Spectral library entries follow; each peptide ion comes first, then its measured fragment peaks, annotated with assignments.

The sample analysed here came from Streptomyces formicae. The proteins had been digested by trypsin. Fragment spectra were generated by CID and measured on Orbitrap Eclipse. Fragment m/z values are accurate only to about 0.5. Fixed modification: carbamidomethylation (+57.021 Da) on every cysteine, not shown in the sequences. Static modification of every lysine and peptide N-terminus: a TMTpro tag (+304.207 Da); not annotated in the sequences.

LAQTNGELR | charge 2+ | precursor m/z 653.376
230.26 (3)
271.15 (3) y2-NH3
288.21 (49) y2
305.29 (5)
345.21 (2) y6²⁺
390.34 (8) a1
418.28 (39) b1
445.31 (5)
474.34 (5) y4
489.31 (19) b2
500.82 (3)
501.23 (2)
571.20 (3) y5-NH3
588.27 (4) y5
617.44 (18) b3
618.17 (3)
618.58 (5)
620.45 (3)
621.38 (8)
623.35 (3)
626.34 (13)
626.73 (92)
627.13 (89)
631.34 (16)
632.02 (3)
632.42 (8)
635.57 (14)
644.35 (25) precursor-H2O²⁺
644.90 (43)
689.39 (9) y6
716.11 (3)
718.44 (8) b4
817.40 (15) y7
832.54 (10) b5
888.50 (60) y8
889.48 (12)
990.58 (6) a7
1000.49 (3) b7-H2O
1001.53 (14) b7-NH3
1002.48 (2) b7-NH3+i
1018.59 (100) b7
1019.56 (10) b7+i
1044.65 (3)
1073.61 (4)
1074.62 (5)
1076.58 (15)
1128.64 (3)
1131.57 (21) b8
1132.63 (6) b8+i
1133.59 (4)
1144.67 (11)
1145.64 (90)
1146.61 (24)
1147.64 (31)
1148.65 (37)
1149.65 (64)
1150.30 (5)
1150.66 (100)
1151.13 (4)
1151.63 (38)
1152.65 (5)
1174.62 (4)
1177.67 (4)
1178.67 (3)
Confidence: near certain